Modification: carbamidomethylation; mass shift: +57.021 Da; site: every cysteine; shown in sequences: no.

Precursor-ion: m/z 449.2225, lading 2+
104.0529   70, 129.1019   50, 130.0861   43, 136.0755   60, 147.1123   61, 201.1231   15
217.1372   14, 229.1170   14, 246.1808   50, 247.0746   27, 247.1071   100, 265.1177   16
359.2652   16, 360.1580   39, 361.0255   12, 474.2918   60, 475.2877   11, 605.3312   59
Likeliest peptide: EYMDIVK
Estimated confidence: very high
Elemental formula: C40H64N8O13S; Calculated mass: 896.4314 Da; Share of listed intensity explained: 81%; Bond coverage: 5 of 6; Observed mass: 896.430 Da; Order not shown by the fragments: E1-Y2
Peak identities: y1 at 147.1123, y2 at 246.1808, y3 at 359.2652, y4 at 474.2918, y5 at 605.3312, y1-H2O at 129.1019, y1-NH3 at 130.0861, a2 at 265.1177, internal-DI-CO at 201.1231, internal-DI at 229.1170, internal-MD at 247.0746, internal-MDI at 360.1580, immonium M at 104.0529, immonium Y at 136.0755

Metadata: The specimen is from Toxoplasma gondii RH. The proteins underwent trypsin digestion. The instrument used was Q Exactive.